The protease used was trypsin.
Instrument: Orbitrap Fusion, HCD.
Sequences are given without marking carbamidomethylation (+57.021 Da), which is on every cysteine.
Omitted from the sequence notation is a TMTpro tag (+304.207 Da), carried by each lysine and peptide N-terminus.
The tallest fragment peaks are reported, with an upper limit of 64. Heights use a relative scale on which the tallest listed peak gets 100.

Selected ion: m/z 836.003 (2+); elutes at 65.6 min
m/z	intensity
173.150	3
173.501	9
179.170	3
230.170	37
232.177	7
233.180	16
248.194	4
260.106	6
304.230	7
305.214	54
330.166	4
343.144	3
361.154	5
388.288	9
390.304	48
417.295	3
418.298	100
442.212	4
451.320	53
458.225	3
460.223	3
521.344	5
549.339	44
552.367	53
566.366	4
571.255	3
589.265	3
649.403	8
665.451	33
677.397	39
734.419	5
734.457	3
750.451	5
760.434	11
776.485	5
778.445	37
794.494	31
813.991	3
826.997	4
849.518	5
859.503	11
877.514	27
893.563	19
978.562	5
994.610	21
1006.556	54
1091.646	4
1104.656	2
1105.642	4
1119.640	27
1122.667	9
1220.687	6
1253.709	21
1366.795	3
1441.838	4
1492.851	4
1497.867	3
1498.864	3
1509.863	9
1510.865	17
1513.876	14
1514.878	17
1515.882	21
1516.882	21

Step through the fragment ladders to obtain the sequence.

The 2+ precursor at m/z 836.003 corresponds to a neutral mass of 1669.991 Da.

y ladder from the C-terminus, baseline water + proton = 19.018:
y1 451.320: +432.302 = K(+304.21)
y2 552.367: +101.047 = T
y3 665.451: +113.084 = L/I
y4 794.494: +129.043 = E
y5 893.563: +99.069 = V
y6 994.610: +101.047 = T
y7 1122.667: +128.057 = Q
y8 1253.709: +131.042 = M
What is left from the last y ion to MH+: 417.29 = L/I with the terminal +304.21

We read the b series from the N-terminus, starting from a proton (1.007):
b1 418.298: +417.291 = L/I with the terminal +304.21
b2 549.339: +131.041 = M
b3 677.397: +128.058 = Q
b4 778.445: +101.048 = T
b5 877.514: +99.069 = V
b6 1006.556: +129.042 = E
b7 1119.640: +113.084 = L/I
b8 1220.687: +101.047 = T
From: last b ion; to: whole peptide (MH+ - H2O); difference: 432.30 = K(+304.21)

The matched peptide is IMQTVEITK, calculated mass 1669.993 Da. Caveat: nothing in these steps tells L from I.

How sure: very strong
Ions assigned:
  260.106 int(MQ)
  305.214 intact tag
  330.166 int(TVE)
  343.144 int(MQT-H2O)
  361.154 int(MQT)
  390.304 a1+
  418.298 b1+
  451.320 y1+
  458.225 int(QTVE)
  460.223 int(MQTV)
  521.344 a2+
  549.339 b2+
  552.367 y2+
  649.403 a3+
  665.451 y3+
  677.397 b3+
  750.451 a4+
  760.434 b4-H2O+
  776.485 y4-H2O+
  778.445 b4+
  794.494 y4+
  826.997 p-H2O++
  849.518 a5+
  859.503 b5-H2O+
  877.514 b5+
  893.563 y5+
  978.562 a6+
  994.610 y6+
  1006.556 b6+
  1091.646 a7+
  1104.656 y7-H2O+
  1105.642 y7-NH3+
  1119.640 b7+
  1122.667 y7+
  1220.687 b8+
  1253.709 y8+